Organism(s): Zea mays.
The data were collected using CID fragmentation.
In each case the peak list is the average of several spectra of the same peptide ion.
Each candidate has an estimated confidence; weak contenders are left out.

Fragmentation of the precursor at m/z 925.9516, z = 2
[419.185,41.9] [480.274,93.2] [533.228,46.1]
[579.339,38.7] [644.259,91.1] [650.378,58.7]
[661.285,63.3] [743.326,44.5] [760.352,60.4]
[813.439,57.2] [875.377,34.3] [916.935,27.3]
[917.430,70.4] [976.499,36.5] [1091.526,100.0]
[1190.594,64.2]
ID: FGVDNQVDYYAVSFVK
Chance of being right: 0.99
Alternatives: -
Calculated monoisotopic mass: 1849.8887 Da
Order taken from the database: F1-D4, S13-K16
Ion assignments:
mz,ion
419.185,b4+
480.274,y4+
533.228,b5+
579.339,y5+
644.259,b6-NH3+
650.378,y6+
661.285,b6+
743.326,b7-NH3+
760.352,b7+
813.439,y7+
875.377,b8+
916.935,p-H2O++
917.430,p-NH3++
976.499,y8+
1091.526,y9+
1190.594,y10+